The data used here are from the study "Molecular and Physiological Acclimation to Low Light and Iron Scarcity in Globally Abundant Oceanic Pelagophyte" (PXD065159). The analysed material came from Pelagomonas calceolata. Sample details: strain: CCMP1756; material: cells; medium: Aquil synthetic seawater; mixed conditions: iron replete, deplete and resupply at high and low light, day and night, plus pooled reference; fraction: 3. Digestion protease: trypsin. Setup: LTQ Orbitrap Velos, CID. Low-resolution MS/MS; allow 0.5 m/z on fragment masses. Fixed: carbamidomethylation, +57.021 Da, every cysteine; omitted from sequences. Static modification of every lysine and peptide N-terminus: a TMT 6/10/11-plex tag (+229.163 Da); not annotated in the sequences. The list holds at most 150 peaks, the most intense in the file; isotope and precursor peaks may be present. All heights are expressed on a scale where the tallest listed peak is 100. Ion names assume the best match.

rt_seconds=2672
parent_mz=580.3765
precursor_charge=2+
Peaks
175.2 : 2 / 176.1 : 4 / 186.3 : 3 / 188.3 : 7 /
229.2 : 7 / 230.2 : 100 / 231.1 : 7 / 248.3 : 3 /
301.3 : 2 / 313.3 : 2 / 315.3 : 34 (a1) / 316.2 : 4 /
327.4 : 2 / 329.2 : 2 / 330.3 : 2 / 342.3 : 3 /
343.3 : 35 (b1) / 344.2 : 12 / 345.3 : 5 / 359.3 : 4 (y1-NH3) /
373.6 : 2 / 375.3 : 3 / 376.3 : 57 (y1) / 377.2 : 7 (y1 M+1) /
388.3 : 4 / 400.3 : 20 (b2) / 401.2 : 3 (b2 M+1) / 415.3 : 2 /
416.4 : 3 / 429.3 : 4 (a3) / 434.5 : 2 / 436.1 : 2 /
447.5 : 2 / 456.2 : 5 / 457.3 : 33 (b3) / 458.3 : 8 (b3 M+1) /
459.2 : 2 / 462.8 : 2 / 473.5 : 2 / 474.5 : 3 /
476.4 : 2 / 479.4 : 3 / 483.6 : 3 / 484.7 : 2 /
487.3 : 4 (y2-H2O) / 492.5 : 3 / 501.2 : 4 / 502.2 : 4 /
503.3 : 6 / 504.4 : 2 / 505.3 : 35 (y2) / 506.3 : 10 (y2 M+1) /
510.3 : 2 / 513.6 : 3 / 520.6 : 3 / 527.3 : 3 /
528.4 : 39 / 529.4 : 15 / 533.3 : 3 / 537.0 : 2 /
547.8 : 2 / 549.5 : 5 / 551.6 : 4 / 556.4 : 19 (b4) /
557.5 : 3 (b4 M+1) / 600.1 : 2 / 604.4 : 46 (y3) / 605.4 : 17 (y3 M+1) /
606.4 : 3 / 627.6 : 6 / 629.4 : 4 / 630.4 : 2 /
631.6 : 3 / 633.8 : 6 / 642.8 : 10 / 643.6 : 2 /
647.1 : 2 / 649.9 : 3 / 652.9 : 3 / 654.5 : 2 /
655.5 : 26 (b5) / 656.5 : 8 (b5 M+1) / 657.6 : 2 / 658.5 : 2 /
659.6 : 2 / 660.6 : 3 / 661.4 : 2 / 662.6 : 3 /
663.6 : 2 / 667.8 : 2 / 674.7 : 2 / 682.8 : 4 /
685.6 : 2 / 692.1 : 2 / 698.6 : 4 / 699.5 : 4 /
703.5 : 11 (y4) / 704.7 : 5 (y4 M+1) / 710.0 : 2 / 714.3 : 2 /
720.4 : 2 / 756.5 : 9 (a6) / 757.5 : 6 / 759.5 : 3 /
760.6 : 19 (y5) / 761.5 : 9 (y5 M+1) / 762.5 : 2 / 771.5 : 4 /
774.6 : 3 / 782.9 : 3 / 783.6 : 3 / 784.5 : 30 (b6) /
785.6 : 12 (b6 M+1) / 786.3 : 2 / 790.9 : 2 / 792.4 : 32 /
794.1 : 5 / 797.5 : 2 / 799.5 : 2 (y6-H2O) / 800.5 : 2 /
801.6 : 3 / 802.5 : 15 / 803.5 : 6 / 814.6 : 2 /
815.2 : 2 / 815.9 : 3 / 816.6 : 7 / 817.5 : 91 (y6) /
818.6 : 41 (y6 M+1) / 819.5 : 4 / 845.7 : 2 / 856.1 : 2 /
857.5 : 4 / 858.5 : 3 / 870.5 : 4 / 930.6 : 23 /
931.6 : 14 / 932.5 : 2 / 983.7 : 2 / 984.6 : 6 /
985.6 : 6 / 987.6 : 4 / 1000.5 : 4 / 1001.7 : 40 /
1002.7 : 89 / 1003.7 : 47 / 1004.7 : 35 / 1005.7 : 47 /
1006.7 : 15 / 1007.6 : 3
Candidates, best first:
1) IGGVVEK	confident
PTMs: only the fixed ones
Calculated monoisotopic mass: 1158.7378 Da
Mass error: +0.6 ppm
Bonds covered: 6 of 6
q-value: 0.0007
Precursor neutral mass: 1158.738 Da
Order not fixed by the main ion series: none